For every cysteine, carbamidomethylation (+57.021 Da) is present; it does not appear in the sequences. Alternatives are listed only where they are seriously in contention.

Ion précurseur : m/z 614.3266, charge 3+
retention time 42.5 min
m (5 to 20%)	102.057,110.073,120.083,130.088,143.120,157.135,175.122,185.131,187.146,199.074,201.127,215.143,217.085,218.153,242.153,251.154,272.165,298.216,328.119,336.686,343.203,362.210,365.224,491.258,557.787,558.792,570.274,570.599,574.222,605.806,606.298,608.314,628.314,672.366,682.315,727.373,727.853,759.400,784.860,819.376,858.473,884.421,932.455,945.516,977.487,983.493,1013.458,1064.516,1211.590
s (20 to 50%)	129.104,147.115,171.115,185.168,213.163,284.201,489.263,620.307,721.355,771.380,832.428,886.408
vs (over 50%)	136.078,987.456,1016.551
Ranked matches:
1. TALKDGYYAVSPEEIGK (0.90)
Theoretical neutral mass: 1839.9254 Da; Intensity explained: 19%; Cleavages seen: 5 of 16; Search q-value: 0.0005; Species: Brochothrix thermosphacta; Precursor neutral mass: 1839.958 Da
Explained peaks: y(1) at 147.115 | y(6) at 672.366 | y(6)^2 at 336.686 | y(7) at 759.400 | y(8) at 858.473 | y(11)^2 at 628.314 | b(9) at 983.493 | y(1)-H2O at 129.104 | y(1)-NH3 at 130.088 | precursor-H2O^3 at 608.314 | immonium E at 102.057 | immonium Y at 136.078
Looks chimeric with: ESEYTMGAWR (2+, m/z 615.28): y(1) at 175.122 | b(2) at 217.085 | y(4) at 489.263 | y(5) at 620.307 | y(6) at 721.355 | y(7) at 884.421 | y(8) at 1013.458

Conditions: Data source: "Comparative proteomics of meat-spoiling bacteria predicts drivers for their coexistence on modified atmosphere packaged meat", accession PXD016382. Sample details: material: bacterial cells; medium: meat simulation medium; time: exponential growth phase. The digestion used trypsin. Run on Q Exactive HF-X, fragmented with HCD.